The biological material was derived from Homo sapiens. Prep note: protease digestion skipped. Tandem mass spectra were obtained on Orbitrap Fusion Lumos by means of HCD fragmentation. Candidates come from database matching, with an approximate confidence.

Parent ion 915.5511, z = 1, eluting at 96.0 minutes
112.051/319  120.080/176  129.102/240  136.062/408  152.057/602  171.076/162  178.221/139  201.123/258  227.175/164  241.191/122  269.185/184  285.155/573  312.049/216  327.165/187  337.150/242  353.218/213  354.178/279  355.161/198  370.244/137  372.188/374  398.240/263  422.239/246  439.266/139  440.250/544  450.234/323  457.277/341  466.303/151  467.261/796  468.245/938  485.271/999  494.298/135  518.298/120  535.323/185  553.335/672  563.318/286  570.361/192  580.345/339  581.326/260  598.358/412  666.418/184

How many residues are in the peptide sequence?
Residues: 9.

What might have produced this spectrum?
SLGNLILSV (confidence 98%)

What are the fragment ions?
201.123  b2
285.155  int. LGN
354.178  b4-H2O
355.161  b4-NH3
372.188  b4
398.240  int. LGNL
457.277  a5
467.261  b5-H2O
468.245  b5-NH3
485.271  b5
570.361  a6
580.345  b6-H2O
581.326  b6-NH3
598.358  b6

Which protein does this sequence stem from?
Rap1 GTPase-activating protein 2 (RAP1GAP2, Q684P5), residues 175 to 183.

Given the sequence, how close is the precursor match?
Expected m/z 915.5510; deviation +0.2 ppm.

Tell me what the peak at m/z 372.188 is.
It is b4 at m/z 372.188: the first 4 residues (SLGN), charge 1+.

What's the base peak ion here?
The ion b5 accounts for m/z 485.271: the first 5 residues (SLGNL), charge 1+.